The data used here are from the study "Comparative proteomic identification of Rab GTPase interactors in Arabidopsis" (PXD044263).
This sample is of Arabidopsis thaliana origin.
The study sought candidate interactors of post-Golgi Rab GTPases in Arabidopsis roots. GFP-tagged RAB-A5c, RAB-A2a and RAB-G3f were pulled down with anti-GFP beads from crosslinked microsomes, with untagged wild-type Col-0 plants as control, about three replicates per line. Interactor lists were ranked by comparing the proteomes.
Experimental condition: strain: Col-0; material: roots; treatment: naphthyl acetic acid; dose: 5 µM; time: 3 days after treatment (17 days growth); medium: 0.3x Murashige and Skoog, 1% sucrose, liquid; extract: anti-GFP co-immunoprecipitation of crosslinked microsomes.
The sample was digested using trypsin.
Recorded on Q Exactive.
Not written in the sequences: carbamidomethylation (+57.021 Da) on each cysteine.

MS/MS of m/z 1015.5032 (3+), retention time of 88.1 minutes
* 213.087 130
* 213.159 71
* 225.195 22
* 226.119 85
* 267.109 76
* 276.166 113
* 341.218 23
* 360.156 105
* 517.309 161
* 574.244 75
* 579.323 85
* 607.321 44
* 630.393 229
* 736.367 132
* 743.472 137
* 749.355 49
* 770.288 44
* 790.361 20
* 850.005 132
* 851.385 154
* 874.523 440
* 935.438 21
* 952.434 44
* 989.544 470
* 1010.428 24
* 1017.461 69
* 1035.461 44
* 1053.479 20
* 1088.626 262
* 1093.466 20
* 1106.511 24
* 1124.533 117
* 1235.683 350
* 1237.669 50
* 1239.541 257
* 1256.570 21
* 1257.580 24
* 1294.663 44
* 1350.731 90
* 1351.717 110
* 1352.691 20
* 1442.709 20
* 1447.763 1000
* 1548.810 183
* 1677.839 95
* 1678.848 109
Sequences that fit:
* VLQEHEDTTADKETPDFVDMLLTIQR - 99%
Modifications: none
Monoisotopic mass: 3043.4808 Da
Matched intensity: 84%
Cleavages seen: 20 of 25
Annotation: 1447.763 = y12 | 989.544 = y8 | 874.523 = y7 | 1235.683 = y10 | 1088.626 = y9 | 1239.541 = b11 | 630.393 = y5 | 1548.810 = y13 | 517.309 = y4 | 851.385 = b7 | 743.472 = y6 | 736.367 = b6 | 213.087 = int(PD) | 1124.533 = b10 | 1678.848 = y14 isotope | 360.156 = int(PDF) | 1677.839 = y14 | 1350.731 = y11 | 579.323 = a5 | 267.109 = int(EH) | 213.159 = b2 | 952.434 = b8 | 1035.461 = b9-H2O | 607.321 = b5 | 1106.511 = b10-H2O | 341.218 = b3 | 790.361 = b14-H2O^2+ | 1053.479 = b9